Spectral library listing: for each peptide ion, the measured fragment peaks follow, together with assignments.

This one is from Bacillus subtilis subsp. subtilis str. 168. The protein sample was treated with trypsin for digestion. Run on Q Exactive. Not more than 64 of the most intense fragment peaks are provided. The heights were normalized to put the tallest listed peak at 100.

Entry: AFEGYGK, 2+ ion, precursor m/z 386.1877
101.071 = 4
102.055 = 2 (imm(E))
110.071 = 2
115.086 = 1
117.103 = 22
120.081 = 100 (imm(F))
129.066 = 5
129.102 = 17 (y1-H2O)
130.086 = 5 (y1-NH3)
132.273 = 1
136.076 = 13 (imm(Y))
143.118 = 12
143.267 = 1
147.113 = 8 (y1)
152.072 = 1
159.010 = 2
171.113 = 3
183.112 = 2
186.124 = 7 (y2-H2O)
187.071 = 2 (internal EG)
187.108 = 3 (y2-NH3)
191.118 = 58 (a2)
191.138 = 1
193.097 = 2
194.082 = 8
197.128 = 2
204.134 = 28 (y2)
210.626 = 12
215.139 = 5
219.113 = 8 (b2)
223.886 = 1
242.151 = 3
243.133 = 4
249.123 = 4 (internal FE-CO)
258.146 = 4
269.125 = 1
277.119 = 2 (internal FE)
287.134 = 3
304.128 = 1
304.162 = 3
328.197 = 5
332.124 = 2
334.138 = 2 (internal FEG)
367.196 = 9 (y3)
373.206 = 2
403.230 = 19
424.218 = 21 (y4)
514.262 = 7
532.273 = 29
535.251 = 16 (y5-H2O)
553.262 = 22 (y5)
571.457 = 1
611.767 = 1
645.355 = 7
700.329 = 4 (y6)
702.376 = 13
Conf.: high, 99%